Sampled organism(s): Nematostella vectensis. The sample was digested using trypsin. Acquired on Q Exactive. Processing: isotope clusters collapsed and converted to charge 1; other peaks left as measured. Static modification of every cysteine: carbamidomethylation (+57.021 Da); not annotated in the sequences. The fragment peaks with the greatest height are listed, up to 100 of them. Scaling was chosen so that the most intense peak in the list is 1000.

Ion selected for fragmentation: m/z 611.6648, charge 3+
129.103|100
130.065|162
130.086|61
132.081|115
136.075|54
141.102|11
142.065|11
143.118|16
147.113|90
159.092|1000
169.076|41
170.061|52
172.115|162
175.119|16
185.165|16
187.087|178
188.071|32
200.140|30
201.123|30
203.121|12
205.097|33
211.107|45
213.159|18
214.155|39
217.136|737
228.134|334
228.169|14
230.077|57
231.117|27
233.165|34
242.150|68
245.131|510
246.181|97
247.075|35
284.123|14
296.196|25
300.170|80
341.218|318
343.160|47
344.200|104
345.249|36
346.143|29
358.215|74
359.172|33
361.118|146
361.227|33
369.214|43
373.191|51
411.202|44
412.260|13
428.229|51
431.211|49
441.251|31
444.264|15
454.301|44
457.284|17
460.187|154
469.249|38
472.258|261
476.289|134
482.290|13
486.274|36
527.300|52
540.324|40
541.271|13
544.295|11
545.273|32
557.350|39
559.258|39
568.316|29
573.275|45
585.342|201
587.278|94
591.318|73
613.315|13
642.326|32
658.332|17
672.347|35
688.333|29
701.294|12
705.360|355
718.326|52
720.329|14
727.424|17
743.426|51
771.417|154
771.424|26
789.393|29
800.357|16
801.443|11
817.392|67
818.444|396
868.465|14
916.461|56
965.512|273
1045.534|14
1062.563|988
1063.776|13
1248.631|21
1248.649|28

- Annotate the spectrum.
  159.092,Imm-W
1062.563,y9
217.136,a2
245.131,b2
818.444,y7
705.360,y6
228.134,int(VQ)
341.218,int(IVQ)
965.512,y8
472.258,b4
585.342,b5
460.187,int(NDMV)
361.118,int(NDM)
476.289,y4
344.200,b3
129.103,y1-H2O
246.181,y2
587.278,int(PFIND)
147.113,y1
300.170,int(LW)
358.215,int(PFI)
591.318,y5
242.150,int(QL)
130.086,y1-NH3
230.077,int(ND)
718.326,int(PFINDM)
527.300,int(VQLW)
428.229,int(QLW)
743.426,a6
431.211,int(WPF)
343.160,int(IND)
454.301,int(IVQL)
214.155,int(QL-CO)
557.350,a5
345.249,y3
247.075,int(DM)
200.140,int(VQ-CO)
346.143,int(DMV)
568.316,b5-NH3
688.333,y6-NH3
1248.649,y10
231.117,int(MV)
771.424,b6
213.159,int(IV)
185.165,int(IV-CO)
444.264,a4
228.169,y2-H2O
1045.534,y9-NH3
203.121,int(MV-CO)
544.295,int(LWPF)

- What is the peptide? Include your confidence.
  MIVQLWPFINDMVVK, 0.99

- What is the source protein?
  Uncharacterized protein (NEMVEDRAFT_v1g247335, A7STM9), residues 134 to 148 (not unique: other genes encoding it, 1).